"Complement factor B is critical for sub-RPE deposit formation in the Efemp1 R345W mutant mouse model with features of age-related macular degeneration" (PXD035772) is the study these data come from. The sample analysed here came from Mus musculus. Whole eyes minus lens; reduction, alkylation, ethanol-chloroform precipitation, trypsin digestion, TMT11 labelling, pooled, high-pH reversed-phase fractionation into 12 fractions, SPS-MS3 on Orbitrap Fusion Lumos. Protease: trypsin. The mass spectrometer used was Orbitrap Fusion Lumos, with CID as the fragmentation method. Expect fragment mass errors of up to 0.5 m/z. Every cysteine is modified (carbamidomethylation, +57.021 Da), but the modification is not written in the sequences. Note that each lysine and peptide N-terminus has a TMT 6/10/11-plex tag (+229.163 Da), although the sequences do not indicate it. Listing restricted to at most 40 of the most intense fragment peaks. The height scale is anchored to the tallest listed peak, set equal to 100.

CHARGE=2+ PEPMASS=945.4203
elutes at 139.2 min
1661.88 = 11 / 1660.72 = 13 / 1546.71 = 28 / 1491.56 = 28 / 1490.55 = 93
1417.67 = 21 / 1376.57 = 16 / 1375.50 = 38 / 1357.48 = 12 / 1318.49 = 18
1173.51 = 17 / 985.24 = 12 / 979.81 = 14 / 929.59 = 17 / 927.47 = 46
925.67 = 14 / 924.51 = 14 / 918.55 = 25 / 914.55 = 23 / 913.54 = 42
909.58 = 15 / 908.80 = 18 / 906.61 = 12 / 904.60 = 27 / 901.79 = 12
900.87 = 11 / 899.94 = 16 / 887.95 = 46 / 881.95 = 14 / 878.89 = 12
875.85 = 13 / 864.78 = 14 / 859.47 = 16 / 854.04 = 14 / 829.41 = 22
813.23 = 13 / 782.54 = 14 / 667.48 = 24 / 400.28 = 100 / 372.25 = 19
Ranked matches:
- GIPGLDM(+15.99)EDDEEGGGGP (99%)
Mods: oxidation on M7
Elemental formula: C74[13C]4H121N18[15N]O33S
Monoisotopic mass: 1888.8199 Da
Mass error: +3.2 ppm
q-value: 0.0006
Source protein: A-kinase anchor protein 8-like (Akap8l, Q9R0L7)
Protein positions: 626-642
Residues whose order the peaks leave open: G1-I2, P3-L5, E8-D9, D10-E11, G15-P17
Fragment matches:
1661.88 = 11 [b14 M+1] / 1660.72 = 13 [b14] / 1546.71 = 28 [b12] / 1491.56 = 28 [y15 M+1] / 1490.55 = 93 [y15]
1417.67 = 21 [b11] / 1376.57 = 16 [y14-H2O M+1] / 1375.50 = 38 [y14-H2O] / 1357.48 = 12 [?] / 1318.49 = 18 [y13-H2O]
1173.51 = 17 [b9] / 985.24 = 12 [?] / 979.81 = 14 [?] / 929.59 = 17 [b7] / 927.47 = 46 [?]
925.67 = 14 [?] / 924.51 = 14 [?] / 918.55 = 25 [?] / 914.55 = 23 [?] / 913.54 = 42 [?]
909.58 = 15 [?] / 908.80 = 18 [?] / 906.61 = 12 [?] / 904.60 = 27 [?] / 901.79 = 12 [?]
900.87 = 11 [?] / 899.94 = 16 [?] / 887.95 = 46 [?] / 881.95 = 14 [?] / 878.89 = 12 [?]
875.85 = 13 [?] / 864.78 = 14 [?] / 859.47 = 16 [?] / 854.04 = 14 [?] / 829.41 = 22 [?]
813.23 = 13 [?] / 782.54 = 14 [b6] / 667.48 = 24 [b5] / 400.28 = 100 [b2] / 372.25 = 19 [a2]